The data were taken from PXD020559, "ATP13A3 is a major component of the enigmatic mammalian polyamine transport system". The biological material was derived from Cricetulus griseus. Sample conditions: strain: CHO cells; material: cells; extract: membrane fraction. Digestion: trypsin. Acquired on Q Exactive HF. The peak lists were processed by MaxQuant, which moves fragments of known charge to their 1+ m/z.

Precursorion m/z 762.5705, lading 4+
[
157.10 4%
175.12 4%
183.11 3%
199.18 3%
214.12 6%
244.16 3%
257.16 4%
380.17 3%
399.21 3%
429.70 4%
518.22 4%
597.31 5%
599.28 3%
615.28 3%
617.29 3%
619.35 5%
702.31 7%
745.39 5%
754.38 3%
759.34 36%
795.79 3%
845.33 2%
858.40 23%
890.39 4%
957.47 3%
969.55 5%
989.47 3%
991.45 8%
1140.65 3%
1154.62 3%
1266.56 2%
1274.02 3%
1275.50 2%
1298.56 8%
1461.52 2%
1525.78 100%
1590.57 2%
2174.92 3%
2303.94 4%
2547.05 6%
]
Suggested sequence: GVGASEGGEEDEEDREEADEVVGSSEHSR
Confidence: strong, 90%
Alternative assignments: none
Molecular formula: C118H183N37O58
Calculated mass: 3046.2508 Da
Share of listed intensity explained: 37%
Cleavages seen: 12 of 28
Neutral mass: 3046.253 Da
Residues the ladder does not order: G1-V2, A4-E6, D11-E20, S24-E26, H27-S28
Peak labels: b2 at 157.10, y1 at 175.12, b3 at 214.12, y7^2 at 380.17, y3 at 399.21, y8^2 at 429.70, b8 at 615.28, y6 at 702.31, y7 at 759.34, y8 at 858.40, y9 at 957.47, y23^2 at 1274.02, y19 at 2174.92, y20 at 2303.94, y23 at 2547.05